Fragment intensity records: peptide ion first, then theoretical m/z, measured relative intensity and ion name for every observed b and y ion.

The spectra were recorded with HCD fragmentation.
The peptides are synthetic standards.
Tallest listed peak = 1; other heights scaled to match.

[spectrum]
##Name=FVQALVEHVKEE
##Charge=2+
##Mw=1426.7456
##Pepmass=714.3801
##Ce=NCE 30
148.060 -> I=1.000 [y1],
247.144 -> I=0.590 [b2],
277.103 -> I=0.150 [y2],
375.203 -> I=0.870 [b3],
405.198 -> I=0.710 [y3],
446.240 -> I=0.710 [b4],
504.266 -> I=0.220 [y4],
591.312 -> I=0.360 [y10++],
640.846 -> I=0.550 [y11++],
641.325 -> I=0.730 [y5],
770.368 -> I=0.630 [y6],
869.436 -> I=0.710 [y7],
924.494 -> I=0.190 [b8],
982.520 -> I=0.640 [y8],
1023.562 -> I=0.240 [b9],
1053.557 -> I=0.930 [y9],
1181.616 -> I=0.570 [y10]

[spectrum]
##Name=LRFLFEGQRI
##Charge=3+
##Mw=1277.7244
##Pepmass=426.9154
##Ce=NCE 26
132.102 -> I=0.030 [y1],
237.145 -> I=0.020 [y4++],
265.676 -> I=0.020 [b4++],
270.192 -> I=0.060 [b2],
288.203 -> I=0.060 [y2],
339.210 -> I=0.010 [b5++],
375.201 -> I=0.030 [y6++],
416.262 -> I=0.090 [y3],
417.261 -> I=0.200 [b3],
473.283 -> I=1.000 [y4],
530.345 -> I=0.860 [b4],
574.322 -> I=0.030 [b9++],
583.327 -> I=0.030 [y9++],
602.326 -> I=0.560 [y5],
677.413 -> I=0.330 [b5],
749.394 -> I=0.070 [y6],
806.456 -> I=0.030 [b6]

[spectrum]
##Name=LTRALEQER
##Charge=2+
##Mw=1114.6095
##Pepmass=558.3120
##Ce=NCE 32
175.119 -> I=1.000 [y1],
215.139 -> I=0.180 [b2],
304.162 -> I=0.040 [y2],
371.240 -> I=0.290 [b3],
406.735 -> I=0.040 [b7++],
432.220 -> I=0.480 [y3],
442.277 -> I=0.050 [b4],
451.246 -> I=0.130 [y7++],
471.256 -> I=0.040 [b8++],
501.770 -> I=0.140 [y8++],
555.361 -> I=0.210 [b5],
561.263 -> I=0.240 [y4],
674.347 -> I=0.290 [y5],
684.404 -> I=0.710 [b6],
745.384 -> I=0.760 [y6],
812.462 -> I=0.260 [b7],
941.505 -> I=0.840 [b8]

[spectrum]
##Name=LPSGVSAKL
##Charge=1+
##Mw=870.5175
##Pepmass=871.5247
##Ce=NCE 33
211.144 -> I=0.180 [b2],
260.197 -> I=0.300 [y2],
298.176 -> I=0.100 [b3],
331.234 -> I=0.150 [y3],
355.198 -> I=0.420 [b4],
418.266 -> I=0.620 [y4],
454.266 -> I=0.570 [b5],
517.334 -> I=0.090 [y5],
541.298 -> I=0.410 [b6],
574.356 -> I=0.290 [y6],
612.335 -> I=0.540 [b7],
661.388 -> I=0.250 [y7],
740.430 -> I=0.950 [b8],
758.441 -> I=1.000 [y8]

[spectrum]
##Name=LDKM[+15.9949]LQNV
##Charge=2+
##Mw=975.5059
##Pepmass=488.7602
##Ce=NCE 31
118.086 -> I=0.614 [y1],
229.118 -> I=0.735 [b2],
232.129 -> I=1.000 [y2],
357.213 -> I=0.398 [b3],
360.188 -> I=0.120 [y3],
373.199 -> I=0.157 [b6++],
504.249 -> I=0.795 [b4],
617.333 -> I=0.819 [b5],
620.307 -> I=0.096 [y5],
745.391 -> I=0.795 [b6],
748.402 -> I=0.482 [y6],
859.434 -> I=0.289 [b7],
863.429 -> I=0.614 [y7]

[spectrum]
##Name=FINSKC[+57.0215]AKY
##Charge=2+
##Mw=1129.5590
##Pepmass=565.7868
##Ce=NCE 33
182.081 -> I=0.140 [y1],
261.160 -> I=0.280 [b2],
310.176 -> I=0.090 [y2],
375.203 -> I=0.060 [b3],
381.213 -> I=0.020 [y3],
435.711 -> I=0.240 [y7++],
462.235 -> I=0.030 [b4],
475.250 -> I=0.100 [b8++],
492.253 -> I=0.200 [y8++],
541.244 -> I=0.190 [y4],
669.339 -> I=0.110 [y5],
750.360 -> I=0.050 [b6],
756.371 -> I=0.230 [y6],
821.397 -> I=0.100 [b7],
870.414 -> I=1.000 [y7],
983.498 -> I=0.100 [y8]

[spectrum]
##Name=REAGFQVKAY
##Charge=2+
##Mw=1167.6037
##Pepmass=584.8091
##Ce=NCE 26
182.081 -> I=0.030 [y1],
253.118 -> I=0.090 [y2],
345.172 -> I=0.070 [b6++],
381.213 -> I=0.150 [y3],
394.706 -> I=0.030 [b7++],
458.754 -> I=0.070 [b8++],
480.282 -> I=0.120 [y4],
494.272 -> I=1.000 [b9++],
561.278 -> I=0.050 [b5],
689.337 -> I=0.190 [b6],
788.405 -> I=0.420 [b7],
916.500 -> I=0.080 [b8]

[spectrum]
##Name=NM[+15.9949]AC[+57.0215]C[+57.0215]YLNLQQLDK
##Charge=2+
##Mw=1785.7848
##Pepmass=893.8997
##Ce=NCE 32
147.113 -> I=0.120 [y1],
262.086 -> I=1.000 [b2],
262.140 -> I=0.260 [y2],
333.123 -> I=0.340 [b3],
375.224 -> I=0.220 [y3],
493.153 -> I=0.100 [b4],
503.282 -> I=0.260 [y4],
631.341 -> I=0.230 [y5],
653.184 -> I=0.020 [b5],
727.842 -> I=0.010 [y11++],
744.425 -> I=0.220 [y6],
816.247 -> I=0.030 [b6],
858.468 -> I=0.360 [y7],
929.331 -> I=0.020 [b7],
971.552 -> I=0.240 [y8],
1043.374 -> I=0.010 [b8],
1134.615 -> I=0.180 [y9],
1156.458 -> I=0.020 [b9],
1294.646 -> I=0.190 [y10],
1454.677 -> I=0.140 [y11],
1525.714 -> I=0.150 [y12]

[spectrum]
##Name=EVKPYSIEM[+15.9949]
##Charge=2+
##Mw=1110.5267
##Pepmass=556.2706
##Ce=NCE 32
166.053 -> I=1.000 [y1],
229.118 -> I=0.020 [b2],
295.096 -> I=0.130 [y2],
357.213 -> I=0.020 [b3],
408.180 -> I=0.010 [y3],
409.226 -> I=0.010 [b7++],
473.748 -> I=0.020 [b8++],
495.212 -> I=0.010 [y4],
617.329 -> I=0.020 [b5],
704.361 -> I=0.070 [b6],
755.328 -> I=0.040 [y6],
817.445 -> I=0.080 [b7],
883.423 -> I=0.080 [y7],
946.488 -> I=0.130 [b8]

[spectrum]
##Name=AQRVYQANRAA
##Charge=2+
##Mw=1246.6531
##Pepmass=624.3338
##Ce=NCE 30
200.103 -> I=0.140 [b2],
356.204 -> I=0.220 [b3],
502.273 -> I=0.160 [y5],
524.786 -> I=0.130 [y9++],
544.291 -> I=0.900 [b9++],
579.810 -> I=0.240 [b10++],
588.815 -> I=1.000 [y10++],
618.336 -> I=0.140 [b5],
630.332 -> I=0.140 [y6],
746.394 -> I=0.190 [b6],
793.395 -> I=0.420 [y7],
817.432 -> I=0.240 [b7],
892.464 -> I=0.400 [y8],
931.474 -> I=0.100 [b8]

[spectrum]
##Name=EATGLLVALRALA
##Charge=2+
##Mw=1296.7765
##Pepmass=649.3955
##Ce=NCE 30
201.087 -> I=0.130 [b2],
203.139 -> I=0.060 [y2],
302.135 -> I=0.030 [b3],
359.156 -> I=0.070 [b4],
430.277 -> I=0.150 [y4],
472.240 -> I=0.170 [b5],
512.811 -> I=0.030 [b10++],
543.361 -> I=0.260 [y5],
548.330 -> I=0.030 [b11++],
585.324 -> I=0.120 [b6],
614.398 -> I=0.780 [y6],
684.393 -> I=0.040 [b7],
713.467 -> I=1.000 [y7],
755.430 -> I=0.040 [b8],
826.551 -> I=0.980 [y8],
939.635 -> I=0.150 [y9],
996.656 -> I=0.280 [y10],
1024.615 -> I=0.070 [b10],
1095.652 -> I=0.090 [b11],
1097.704 -> I=0.110 [y11]

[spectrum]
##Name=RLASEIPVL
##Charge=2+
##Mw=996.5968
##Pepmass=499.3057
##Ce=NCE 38
132.102 -> I=0.070 [y1],
231.170 -> I=0.040 [y2],
328.223 -> I=0.100 [y3],
341.230 -> I=0.010 [b3],
428.262 -> I=0.030 [b4],
557.304 -> I=1.000 [b5],
670.388 -> I=0.800 [b6],
767.441 -> I=0.010 [b7],
866.509 -> I=0.050 [b8]